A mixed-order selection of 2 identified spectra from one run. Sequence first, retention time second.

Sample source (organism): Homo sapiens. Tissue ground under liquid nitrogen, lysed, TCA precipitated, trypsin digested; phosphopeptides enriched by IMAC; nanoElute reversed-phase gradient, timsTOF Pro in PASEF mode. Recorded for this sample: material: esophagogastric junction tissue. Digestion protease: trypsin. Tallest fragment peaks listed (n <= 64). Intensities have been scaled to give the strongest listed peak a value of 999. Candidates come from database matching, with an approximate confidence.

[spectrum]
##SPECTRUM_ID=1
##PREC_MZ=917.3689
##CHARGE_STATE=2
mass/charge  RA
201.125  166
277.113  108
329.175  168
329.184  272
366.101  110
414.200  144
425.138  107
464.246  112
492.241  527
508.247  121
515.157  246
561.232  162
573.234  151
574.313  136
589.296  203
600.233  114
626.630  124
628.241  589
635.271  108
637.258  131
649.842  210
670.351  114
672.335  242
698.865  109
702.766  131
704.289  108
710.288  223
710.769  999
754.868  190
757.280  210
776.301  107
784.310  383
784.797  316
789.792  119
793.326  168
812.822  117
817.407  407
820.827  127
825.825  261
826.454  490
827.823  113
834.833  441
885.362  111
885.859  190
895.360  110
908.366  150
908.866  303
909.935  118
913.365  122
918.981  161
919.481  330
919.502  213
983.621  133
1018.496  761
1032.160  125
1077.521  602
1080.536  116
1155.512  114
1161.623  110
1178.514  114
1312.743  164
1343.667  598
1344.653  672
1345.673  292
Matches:
* PSQMEHAMETMM(ox)FTF	95%
Fragment assignments:
* 414.200 = y3
* 561.232 = y4
* 793.326 = y6
* 573.234 = b5
* 710.288 = b6
* 637.258 = b11²⁺
* 710.769 = b12²⁺
* 784.310 = b13²⁺
* 834.833 = b14²⁺
* 895.360 = b8-NH3
* 628.241 = b11-H2O²⁺
* 825.825 = b14-H2O²⁺
* 908.366 = precursor-H2O²⁺
* 908.866 = precursor-NH3²⁺
Eluted at 72.3 min

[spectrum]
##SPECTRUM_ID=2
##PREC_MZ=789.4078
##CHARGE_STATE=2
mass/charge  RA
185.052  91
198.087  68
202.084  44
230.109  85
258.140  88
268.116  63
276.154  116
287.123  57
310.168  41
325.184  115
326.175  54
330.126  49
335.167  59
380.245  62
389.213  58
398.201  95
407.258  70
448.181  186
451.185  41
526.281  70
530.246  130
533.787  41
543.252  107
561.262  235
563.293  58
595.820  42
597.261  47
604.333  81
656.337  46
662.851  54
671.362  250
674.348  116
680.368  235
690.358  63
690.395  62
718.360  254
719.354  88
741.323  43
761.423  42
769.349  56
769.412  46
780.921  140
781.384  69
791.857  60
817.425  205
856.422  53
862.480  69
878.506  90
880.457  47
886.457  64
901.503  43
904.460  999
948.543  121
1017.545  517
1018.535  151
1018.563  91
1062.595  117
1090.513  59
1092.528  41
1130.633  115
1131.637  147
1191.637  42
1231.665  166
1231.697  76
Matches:
* W(diox)QTLLSVDDLVEK	90%
Fragment assignments:
* 276.154 = y2
* 718.360 = y6
* 817.425 = y7
* 904.460 = y8
* 1017.545 = y9
* 1130.633 = y10
* 1231.665 = y11
* 680.368 = y12²⁺
* 448.181 = b3
* 561.262 = b4
* 674.348 = b5
* 1090.513 = b9
* 258.140 = y2-H2O
* 886.457 = y8-H2O
* 671.362 = y12-H2O²⁺
* 543.252 = b4-H2O
* 656.337 = b5-H2O
* 330.126 = internal VDD
* 1131.637 = y10+i
Eluted at 67.8 min